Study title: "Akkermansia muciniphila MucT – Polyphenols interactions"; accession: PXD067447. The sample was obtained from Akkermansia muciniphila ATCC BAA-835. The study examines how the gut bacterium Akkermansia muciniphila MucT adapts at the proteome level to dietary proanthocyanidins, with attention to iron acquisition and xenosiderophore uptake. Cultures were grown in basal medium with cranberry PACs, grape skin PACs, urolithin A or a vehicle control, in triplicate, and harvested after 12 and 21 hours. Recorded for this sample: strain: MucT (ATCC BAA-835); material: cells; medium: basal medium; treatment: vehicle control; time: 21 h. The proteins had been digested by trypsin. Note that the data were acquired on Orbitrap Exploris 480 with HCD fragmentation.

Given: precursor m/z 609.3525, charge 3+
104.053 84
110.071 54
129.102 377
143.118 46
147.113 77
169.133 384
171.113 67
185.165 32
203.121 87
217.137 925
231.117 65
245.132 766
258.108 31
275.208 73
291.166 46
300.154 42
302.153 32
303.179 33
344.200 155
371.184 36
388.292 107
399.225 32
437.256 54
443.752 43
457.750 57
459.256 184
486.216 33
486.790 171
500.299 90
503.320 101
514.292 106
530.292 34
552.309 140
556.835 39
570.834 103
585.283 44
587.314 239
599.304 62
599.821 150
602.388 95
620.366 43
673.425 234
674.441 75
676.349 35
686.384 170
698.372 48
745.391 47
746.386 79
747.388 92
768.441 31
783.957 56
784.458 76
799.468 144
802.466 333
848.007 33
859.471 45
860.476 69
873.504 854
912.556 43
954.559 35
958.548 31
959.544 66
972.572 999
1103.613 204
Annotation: 147.113: y1+ | 291.166: y3+ | 459.256: y5+ | 530.292: y6+ | 587.314: y7+ | 686.384: y8+ | 799.468: y9+ | 912.556: y10+ | 783.957: y15++ | 848.007: y16++ | 457.750: b7++ | 514.292: b8++ | 570.834: b9++ | 620.366: b10++ | 768.441: b14++ | 129.102: y1-H2O+ | 104.053: Imm-M | 110.071: Imm-H | 784.458: y15++ 13C
Peptide: MKELKHFILVGAPASGK
How sure: confident
Other contenders: n/a
Chemical formula: C84H140N22O21S
Calculated mass: 1825.0284 Da
Precursor mass error: +4.0 ppm
Intensity explained: 21%
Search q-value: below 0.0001
Protein: Adenylate kinase (adk, B2UQN1)
Organism: Akkermansia muciniphila
Measured neutral mass: 1825.036 Da
Order not shown by the fragments: E3-F7, P13-A14, S15-G16
Apparently also in the isolation window: IMVAEAVDLKK, charge 2, m/z 608.85; its peaks: 245.132: b2+ | 275.208: y2+ | 344.200: b3+ | 388.292: y3+ | 503.320: y4+ | 602.388: y5+ | 673.425: y6+ | 802.466: y7+ | 873.504: y8+ | 972.572: y9+ | 1103.613: y10+